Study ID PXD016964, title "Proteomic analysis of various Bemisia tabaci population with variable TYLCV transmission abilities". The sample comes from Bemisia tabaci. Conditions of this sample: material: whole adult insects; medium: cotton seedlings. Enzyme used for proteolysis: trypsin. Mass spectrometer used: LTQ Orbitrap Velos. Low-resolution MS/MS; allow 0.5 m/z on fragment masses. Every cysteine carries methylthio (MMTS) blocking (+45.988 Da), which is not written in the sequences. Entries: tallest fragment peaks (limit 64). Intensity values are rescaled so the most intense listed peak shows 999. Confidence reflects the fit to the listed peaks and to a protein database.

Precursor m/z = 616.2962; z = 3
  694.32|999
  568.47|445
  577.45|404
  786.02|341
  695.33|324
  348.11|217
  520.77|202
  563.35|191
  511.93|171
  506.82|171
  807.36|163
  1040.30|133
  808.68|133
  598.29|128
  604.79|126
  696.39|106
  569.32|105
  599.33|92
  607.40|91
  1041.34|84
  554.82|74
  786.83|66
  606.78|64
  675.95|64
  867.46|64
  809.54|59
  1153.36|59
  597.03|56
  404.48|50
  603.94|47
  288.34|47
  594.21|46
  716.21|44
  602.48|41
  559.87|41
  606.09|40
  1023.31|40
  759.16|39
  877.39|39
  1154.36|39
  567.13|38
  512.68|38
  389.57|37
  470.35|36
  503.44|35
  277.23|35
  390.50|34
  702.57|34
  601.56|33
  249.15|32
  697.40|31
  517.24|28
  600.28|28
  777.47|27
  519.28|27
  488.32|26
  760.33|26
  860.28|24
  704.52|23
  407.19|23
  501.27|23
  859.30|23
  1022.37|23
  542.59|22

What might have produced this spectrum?
LYDKEGNGYIPTSCLK, high

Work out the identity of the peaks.
694.32	y6
348.11	y6++
807.36	y7
786.02	y14++
867.46	y15++
277.23	b2
877.39	b8
1040.30	b9
520.77	b9++
577.45	b10++
511.93	b9-H2O++
568.47	b10-H2O++
695.33	y6 M+1
1041.34	b9 M+1